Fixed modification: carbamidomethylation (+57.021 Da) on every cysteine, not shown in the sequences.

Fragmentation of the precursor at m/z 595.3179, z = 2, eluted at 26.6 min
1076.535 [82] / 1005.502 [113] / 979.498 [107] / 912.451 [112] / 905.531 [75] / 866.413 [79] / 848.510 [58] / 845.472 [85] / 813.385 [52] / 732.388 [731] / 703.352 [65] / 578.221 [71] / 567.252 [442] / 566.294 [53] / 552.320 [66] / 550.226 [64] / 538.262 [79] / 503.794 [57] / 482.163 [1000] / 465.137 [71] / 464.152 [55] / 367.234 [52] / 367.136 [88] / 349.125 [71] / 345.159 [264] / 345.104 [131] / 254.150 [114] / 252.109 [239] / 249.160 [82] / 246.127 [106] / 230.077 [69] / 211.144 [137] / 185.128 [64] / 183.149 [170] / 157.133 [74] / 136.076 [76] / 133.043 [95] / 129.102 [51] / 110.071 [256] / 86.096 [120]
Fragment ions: [(732.388, "y7"), (845.472, "y8"), (1005.502, "y9"), (1076.535, "y10"), (185.128, "b2"), (345.159, "b3"), (129.102, "y1-H2O"), (157.133, "a2"), (86.096, "imm L/I"), (133.043, "imm C(cam)")]
Call: IACIPQSVSSK, 0.90
Chemical formula: C50H88N14O17S
Mass error: +3.3 ppm
Matched intensity: 29%
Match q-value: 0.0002
Observed mass: 1188.621 Da

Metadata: The sample comes from Prevotella intermedia ATCC 25611 = DSM 20706. Digestion protease: trypsin. MS/MS acquired on Orbitrap Fusion Lumos.